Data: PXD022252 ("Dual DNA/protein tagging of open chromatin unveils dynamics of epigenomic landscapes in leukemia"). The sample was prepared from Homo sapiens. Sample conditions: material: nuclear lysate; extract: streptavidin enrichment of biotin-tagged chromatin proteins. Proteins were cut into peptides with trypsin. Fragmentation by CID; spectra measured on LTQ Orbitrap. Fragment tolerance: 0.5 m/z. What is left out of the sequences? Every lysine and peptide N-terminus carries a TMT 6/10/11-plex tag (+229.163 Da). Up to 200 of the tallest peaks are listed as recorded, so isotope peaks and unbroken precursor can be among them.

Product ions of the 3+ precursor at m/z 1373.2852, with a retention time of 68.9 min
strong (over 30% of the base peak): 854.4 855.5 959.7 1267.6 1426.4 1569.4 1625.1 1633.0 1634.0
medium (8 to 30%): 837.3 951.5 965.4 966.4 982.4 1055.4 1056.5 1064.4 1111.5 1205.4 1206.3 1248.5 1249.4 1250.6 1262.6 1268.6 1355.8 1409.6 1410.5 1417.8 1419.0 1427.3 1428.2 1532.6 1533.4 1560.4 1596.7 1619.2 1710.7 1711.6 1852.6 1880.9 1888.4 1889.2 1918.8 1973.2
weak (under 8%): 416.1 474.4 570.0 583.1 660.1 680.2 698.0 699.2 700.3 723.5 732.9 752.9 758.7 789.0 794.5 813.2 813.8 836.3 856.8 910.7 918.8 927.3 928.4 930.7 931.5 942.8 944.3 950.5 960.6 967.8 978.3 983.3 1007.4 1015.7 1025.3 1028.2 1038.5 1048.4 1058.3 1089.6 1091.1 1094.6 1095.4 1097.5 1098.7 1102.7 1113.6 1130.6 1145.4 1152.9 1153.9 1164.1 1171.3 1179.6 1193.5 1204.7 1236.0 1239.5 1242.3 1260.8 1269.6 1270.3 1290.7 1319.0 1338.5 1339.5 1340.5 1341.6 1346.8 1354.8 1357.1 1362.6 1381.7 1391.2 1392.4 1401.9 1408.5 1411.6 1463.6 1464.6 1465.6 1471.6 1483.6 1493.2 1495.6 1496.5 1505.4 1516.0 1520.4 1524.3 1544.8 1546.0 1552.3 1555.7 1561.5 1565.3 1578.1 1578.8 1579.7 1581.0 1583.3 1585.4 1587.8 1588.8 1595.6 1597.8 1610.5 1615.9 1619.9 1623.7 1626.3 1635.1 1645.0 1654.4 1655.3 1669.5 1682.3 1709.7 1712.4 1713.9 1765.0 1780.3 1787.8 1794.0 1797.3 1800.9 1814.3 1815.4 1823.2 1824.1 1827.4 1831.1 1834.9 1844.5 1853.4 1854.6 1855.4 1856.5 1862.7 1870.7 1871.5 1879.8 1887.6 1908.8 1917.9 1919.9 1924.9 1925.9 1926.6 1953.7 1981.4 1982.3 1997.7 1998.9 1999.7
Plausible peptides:
- DAPWNNQPDAAWNSQFEGPWNSQHEQPPWGGGQR: 0.99
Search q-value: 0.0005 | Neutral mass: 4116.834 Da | Residues whose order the peaks leave open: D1-A2, P3-W4, S14-E17, G18-N21, S22-Q23, P27-R34
Fragment matches: 416.1 is b2; 837.3 is y8-NH3; 854.4 is y8; 855.5 is y8 M+1; 959.7 is y17²⁺; 965.4 is y9-NH3; 966.4 is y9-NH3 M+1; 982.4 is y9; 983.3 is y9 M+1; 1055.4 is b7; 1064.4 is y28³⁺; 1111.5 is y10; 1205.4 is y21²⁺; 1248.5 is y11; 1249.4 is y11 M+1; 1250.6 is b9-NH3; 1267.6 is b9; 1268.6 is b9 M+1; 1338.5 is b10; 1339.5 is b10 M+1; 1409.6 is b11; 1410.5 is b11 M+1; 1426.4 is y25²⁺; 1463.6 is y13; 1483.6 is y26²⁺; 1532.6 is y27²⁺; 1595.6 is b12; 1633.0 is b26²⁺; 1709.7 is b13; 1710.7 is y30²⁺; 1917.9 is y17